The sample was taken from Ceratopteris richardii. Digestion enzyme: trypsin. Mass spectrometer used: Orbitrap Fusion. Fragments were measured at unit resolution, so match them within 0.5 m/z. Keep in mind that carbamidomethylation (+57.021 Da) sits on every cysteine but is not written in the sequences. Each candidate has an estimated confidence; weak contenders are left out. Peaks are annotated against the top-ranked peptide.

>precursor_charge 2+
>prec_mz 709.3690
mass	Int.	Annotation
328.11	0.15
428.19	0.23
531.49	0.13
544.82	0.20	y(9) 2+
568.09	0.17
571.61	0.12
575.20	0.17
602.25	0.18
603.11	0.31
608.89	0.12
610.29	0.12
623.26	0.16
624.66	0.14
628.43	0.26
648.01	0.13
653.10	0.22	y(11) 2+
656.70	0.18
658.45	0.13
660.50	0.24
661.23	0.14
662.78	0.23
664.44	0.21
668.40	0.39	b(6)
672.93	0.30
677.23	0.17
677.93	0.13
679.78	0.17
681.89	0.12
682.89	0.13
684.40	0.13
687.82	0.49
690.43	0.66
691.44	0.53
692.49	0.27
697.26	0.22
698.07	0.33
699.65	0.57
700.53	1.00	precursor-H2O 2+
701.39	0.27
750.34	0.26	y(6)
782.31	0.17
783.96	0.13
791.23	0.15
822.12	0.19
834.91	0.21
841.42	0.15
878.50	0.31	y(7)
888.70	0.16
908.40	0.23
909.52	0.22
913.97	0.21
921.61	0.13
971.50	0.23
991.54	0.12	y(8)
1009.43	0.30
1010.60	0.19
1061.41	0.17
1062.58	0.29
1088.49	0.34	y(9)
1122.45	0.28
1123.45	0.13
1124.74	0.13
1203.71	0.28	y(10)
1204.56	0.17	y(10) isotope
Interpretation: LTDPIQADEFLR (99%)
Error: -1.0 ppm; Matched intensity: 22%; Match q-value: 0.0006; Species: Ceratopteris richardii